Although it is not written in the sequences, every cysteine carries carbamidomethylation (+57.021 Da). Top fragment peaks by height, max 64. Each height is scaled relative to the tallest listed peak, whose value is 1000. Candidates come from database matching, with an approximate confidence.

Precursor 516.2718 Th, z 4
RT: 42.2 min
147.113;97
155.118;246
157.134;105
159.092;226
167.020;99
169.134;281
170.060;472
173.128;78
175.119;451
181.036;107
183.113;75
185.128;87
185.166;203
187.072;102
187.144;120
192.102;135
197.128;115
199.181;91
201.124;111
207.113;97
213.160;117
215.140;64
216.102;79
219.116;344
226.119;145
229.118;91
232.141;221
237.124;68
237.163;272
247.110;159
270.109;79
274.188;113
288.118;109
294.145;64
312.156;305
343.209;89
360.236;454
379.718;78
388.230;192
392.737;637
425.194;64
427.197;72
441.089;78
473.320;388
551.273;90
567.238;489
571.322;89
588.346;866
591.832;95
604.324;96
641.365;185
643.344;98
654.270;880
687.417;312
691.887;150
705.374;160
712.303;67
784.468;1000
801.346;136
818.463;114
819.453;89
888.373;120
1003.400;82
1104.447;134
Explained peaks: 169.13 is internal PV-28; 175.12 is y(1); 183.11 is b(2)-64; 187.07 is internal GE; 187.14 is internal TL-28; 197.13 is internal PV; 201.12 is internal VE-28; 215.14 is internal TL; 219.12 is a(2); 229.12 is internal VE; 232.14 is y(2); 237.16 is y(4)^2; 247.11 is b(2); 270.11 is internal GET-18; 288.12 is internal GET; 312.16 is b(3)-64; 343.21 is y(3)-17; 360.24 is y(3); 392.74 is y(7)^2; 473.32 is y(4); 571.32 is y(5)-17; 588.35 is y(5); 687.42 is y(6); 784.47 is y(7)
Peptide: M(+15.99)VEM(+15.99)LNKGETLPVDLKGR
ID confidence: probable
Mods: oxidation on M1 and oxidation on M4; Error: -0.8 ppm; Explained intensity: 52%; Backbone bonds with an ion: 8 of 17; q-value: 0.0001; Neutral mass: 2061.058 Da; Stretches of unproven order: M1-V2, E3-L11

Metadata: Proteins were digested with trypsin. Instrument: Q Exactive, HCD.